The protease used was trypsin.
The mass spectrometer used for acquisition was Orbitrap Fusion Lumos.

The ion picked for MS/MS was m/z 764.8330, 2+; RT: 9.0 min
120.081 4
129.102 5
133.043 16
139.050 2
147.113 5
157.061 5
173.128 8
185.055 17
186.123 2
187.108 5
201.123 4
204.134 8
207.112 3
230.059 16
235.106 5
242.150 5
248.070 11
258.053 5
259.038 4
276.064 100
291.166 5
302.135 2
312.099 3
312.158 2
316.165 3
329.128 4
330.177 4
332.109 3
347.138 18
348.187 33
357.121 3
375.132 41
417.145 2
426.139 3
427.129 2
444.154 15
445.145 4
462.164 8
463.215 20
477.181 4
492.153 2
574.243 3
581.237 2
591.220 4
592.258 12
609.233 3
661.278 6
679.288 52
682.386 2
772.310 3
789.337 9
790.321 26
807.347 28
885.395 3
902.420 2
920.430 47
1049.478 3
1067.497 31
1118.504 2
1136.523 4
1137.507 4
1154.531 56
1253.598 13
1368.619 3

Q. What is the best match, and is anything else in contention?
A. C[Carbamidomethyl]DVSFLQSEDGSGK
Certainty: secure, 99%

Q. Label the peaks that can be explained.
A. 120.081 -> immonium F, 129.102 -> y1-H2O+, 133.043 -> a1+, 147.113 -> y1+, 186.123 -> y2-H2O+, 187.108 -> y2-NH3+, 204.134 -> y2+, 207.112 -> internal SF-CO, 235.106 -> internal SF, 242.150 -> internal LQ, 248.070 -> a2+, 258.053 -> b2-H2O+, 276.064 -> b2+, 291.166 -> y3+, 302.135 -> internal DVS, 330.177 -> y4-H2O+, 332.109 -> internal SED, 347.138 -> a3+, 348.187 -> y4+, 357.121 -> b3-H2O+, 375.132 -> b3+, 444.154 -> b4-H2O+, 462.164 -> b4+, 463.215 -> y5+, 574.243 -> y6-H2O+, 581.237 -> a5+, 591.220 -> b5-H2O+, 592.258 -> y6+, 609.233 -> b5+, 661.278 -> y7-H2O+, 679.288 -> y7+, 789.337 -> y8-H2O+, 790.321 -> y8-NH3+, 807.347 -> y8+, 902.420 -> y9-H2O+, 920.430 -> y9+, 1049.478 -> y10-H2O+, 1067.497 -> y10+, 1136.523 -> y11-H2O+, 1137.507 -> y11-NH3+, 1154.531 -> y11+, 1253.598 -> y12+, 1368.619 -> y13+

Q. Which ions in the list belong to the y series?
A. y1, y2, y3, y4, y5, y6, y7, y8, y9, y10, y11, y12 and y13.